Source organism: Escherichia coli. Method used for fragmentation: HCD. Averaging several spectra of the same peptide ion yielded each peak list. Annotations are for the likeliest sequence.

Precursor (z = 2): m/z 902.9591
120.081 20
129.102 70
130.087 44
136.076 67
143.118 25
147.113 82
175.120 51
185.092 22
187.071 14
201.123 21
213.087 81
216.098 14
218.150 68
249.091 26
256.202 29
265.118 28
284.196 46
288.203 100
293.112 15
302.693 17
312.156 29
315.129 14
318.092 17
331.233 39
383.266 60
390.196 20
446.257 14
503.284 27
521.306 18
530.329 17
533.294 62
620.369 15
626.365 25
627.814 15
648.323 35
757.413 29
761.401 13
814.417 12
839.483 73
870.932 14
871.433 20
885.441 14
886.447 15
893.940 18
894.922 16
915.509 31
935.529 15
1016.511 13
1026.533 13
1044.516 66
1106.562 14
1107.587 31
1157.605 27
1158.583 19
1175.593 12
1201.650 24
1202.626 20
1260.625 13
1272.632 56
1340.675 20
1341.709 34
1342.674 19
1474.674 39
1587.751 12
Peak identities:
ion	m/z
y1 +K	147.113
y2 +A	218.150
y3 +L	331.233
y4 +D	446.257
y5 +S	533.294
y6 +N(+0.98)	648.323
y7 +L	761.401
b6	626.365
b7 +M	757.413
b8 +G	814.417
b10 +TE	1044.516
b11 +L	1157.605
b12 +N(+0.98)	1272.632
b14 +SD	1474.674
b15 +L	1587.751
y1-H2O	129.102
y1-NH3	130.087
y2-NH3	201.123
b12-H2O^2	627.814
a10	1016.511
p-H2O^2	893.940
LGI internal	284.196
N(+0.98)SD internal	318.092
What it could be: {"RGELGIMGTELN(+0.98)SDLAK": "99%"}
Mods: deamidation on N12
Elemental formula: C75H129N21O28S
Monoisotopic mass: 1803.9037 Da
Intensity explained: 42%
Backbone bonds with an ion: 10 of 16